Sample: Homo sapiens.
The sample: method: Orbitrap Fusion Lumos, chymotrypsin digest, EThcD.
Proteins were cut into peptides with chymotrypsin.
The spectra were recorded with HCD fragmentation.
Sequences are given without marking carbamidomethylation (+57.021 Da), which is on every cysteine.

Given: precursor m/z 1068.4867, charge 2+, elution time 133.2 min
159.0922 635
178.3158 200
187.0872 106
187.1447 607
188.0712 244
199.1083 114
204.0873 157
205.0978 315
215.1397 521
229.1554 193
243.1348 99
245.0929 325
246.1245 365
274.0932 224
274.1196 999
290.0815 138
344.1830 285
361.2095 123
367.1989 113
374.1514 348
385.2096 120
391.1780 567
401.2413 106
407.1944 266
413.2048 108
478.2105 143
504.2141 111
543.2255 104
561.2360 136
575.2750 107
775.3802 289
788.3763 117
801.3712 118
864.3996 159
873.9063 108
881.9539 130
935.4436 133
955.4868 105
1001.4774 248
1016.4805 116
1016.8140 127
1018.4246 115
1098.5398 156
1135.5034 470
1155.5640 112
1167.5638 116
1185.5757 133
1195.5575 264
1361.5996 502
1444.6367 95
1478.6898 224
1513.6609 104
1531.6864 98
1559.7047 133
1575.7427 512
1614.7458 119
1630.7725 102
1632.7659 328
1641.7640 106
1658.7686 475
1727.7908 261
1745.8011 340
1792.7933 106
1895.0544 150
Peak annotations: y1 (205.0978) | y2 (391.1780) | y3 (478.2105) | y6 (775.3802) | y8 (1001.4774) | y10 (1195.5575) | y12 (1478.6898) | y13 (1575.7427) | y13++ (788.3763) | y14 (1632.7659) | y15 (1792.7933) | b2 (215.1397) | b3 (344.1830) | b4 (504.2141) | b5 (561.2360) | b10 (1135.5034) | b12 (1361.5996) | b14 (1559.7047) | b15 (1658.7686) | b16 (1745.8011) | y1-H2O (187.0872) | y14-H2O (1614.7458) | b5-H2O (543.2255) | b16-H2O (1727.7908) | b16-H2O++ (864.3996) | a2 (187.1447) | a15 (1630.7725) | PT internal (199.1083) | LE internal (243.1348) | SW-CO internal (246.1245) | SW internal (274.1196) | EC internal (290.0815) | PTVS internal (385.2096) | PPWGH internal (575.2750) | immonium W (159.0922)
Rank 1: TLECGPPWGHPEPTVSWW
How sure: confident, 99%
Calculated mass: 2134.9571 Da
Precursor error: +0.8 ppm
Share of listed intensity explained: 70%
Bond coverage: 12 of 17
Protein match: Roundabout homolog 4 (ROBO4, Q8WZ75)
Species: Homo sapiens
Order not shown by the fragments: T1-L2, P7-W8, G9-H10, P11-E12, P13-T14